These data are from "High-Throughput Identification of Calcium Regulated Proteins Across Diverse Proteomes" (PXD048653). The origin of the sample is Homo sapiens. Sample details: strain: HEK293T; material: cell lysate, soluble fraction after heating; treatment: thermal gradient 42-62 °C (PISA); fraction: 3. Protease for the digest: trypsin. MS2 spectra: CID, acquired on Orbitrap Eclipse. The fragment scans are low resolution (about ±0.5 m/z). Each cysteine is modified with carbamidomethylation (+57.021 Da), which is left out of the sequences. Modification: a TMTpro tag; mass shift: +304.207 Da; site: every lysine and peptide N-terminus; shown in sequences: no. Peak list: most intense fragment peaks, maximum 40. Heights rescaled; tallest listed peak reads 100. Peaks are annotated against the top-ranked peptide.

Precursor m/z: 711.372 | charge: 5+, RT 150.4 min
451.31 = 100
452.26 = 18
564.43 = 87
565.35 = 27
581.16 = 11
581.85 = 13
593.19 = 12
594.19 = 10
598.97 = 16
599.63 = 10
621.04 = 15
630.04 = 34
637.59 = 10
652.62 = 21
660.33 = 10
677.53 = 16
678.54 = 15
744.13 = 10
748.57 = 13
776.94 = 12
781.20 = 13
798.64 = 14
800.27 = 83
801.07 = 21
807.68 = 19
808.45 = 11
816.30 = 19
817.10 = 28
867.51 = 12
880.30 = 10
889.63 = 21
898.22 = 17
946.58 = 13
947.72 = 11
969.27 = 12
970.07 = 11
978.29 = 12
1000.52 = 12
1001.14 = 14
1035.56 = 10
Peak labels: y1 (451.31), y2 (564.43), y3 (677.53), y12 2+ (800.27), b7 (946.58), b10 2+ (630.04), b14 2+ (781.20), b16 2+ (898.22), y1 M+1 (452.26), y2 M+1 (565.35)
Candidate: LLEGDGGPNTGGMGAYCPAPQVSNDLLLK
Assignment confidence: 90%
Formula: C142[13C]14H252N36[15N]4O49S2
Bonds covered: 8 of 28
Protein: Trifunctional purine biosynthetic protein adenosine-3 (GART, P22102)
Protein's organism: Homo sapiens
Residues whose order the peaks leave open: L1-G7, P8-T10, G11-G14, A15-Y16, P18-L26